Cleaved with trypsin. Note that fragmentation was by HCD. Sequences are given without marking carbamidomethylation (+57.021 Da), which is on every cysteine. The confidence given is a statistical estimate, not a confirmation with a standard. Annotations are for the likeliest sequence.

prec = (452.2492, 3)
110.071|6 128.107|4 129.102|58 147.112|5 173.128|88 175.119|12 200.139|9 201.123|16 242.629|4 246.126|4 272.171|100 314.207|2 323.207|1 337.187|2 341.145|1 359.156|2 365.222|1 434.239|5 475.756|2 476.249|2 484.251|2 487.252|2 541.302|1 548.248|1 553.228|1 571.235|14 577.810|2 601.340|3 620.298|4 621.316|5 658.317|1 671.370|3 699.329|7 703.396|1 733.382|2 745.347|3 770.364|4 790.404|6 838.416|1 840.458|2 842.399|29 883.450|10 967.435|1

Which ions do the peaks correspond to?
a2+ (173.128) | y1+ (175.119) | int AK (200.139) | b2+ (201.123) | y4++ (242.629) | y2+ (272.171) | b3+ (314.207) | int PSSS (359.156) | y4+ (484.251) | int PSSSPD (571.235) | y11++ (577.810) | y6+ (658.317) | y7+ (745.347) | y8+ (842.399)

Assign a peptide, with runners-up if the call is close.
SILAKPSSSPDPR - almost certain

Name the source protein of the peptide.
Death-inducer obliterator 1 (DIDO1, Q9BTC0), residues 1011 to 1023.

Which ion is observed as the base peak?
The ion y2+ gives the peak at m/z 272.171; it corresponds to the last 2 residues (PR), charge 1+.

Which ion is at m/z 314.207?
The peak at m/z 314.207 comes from b3+, that is, the first 3 residues (SIL), charge 1+.

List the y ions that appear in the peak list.
y1, y2, y4, y6, y7, y8 and y11.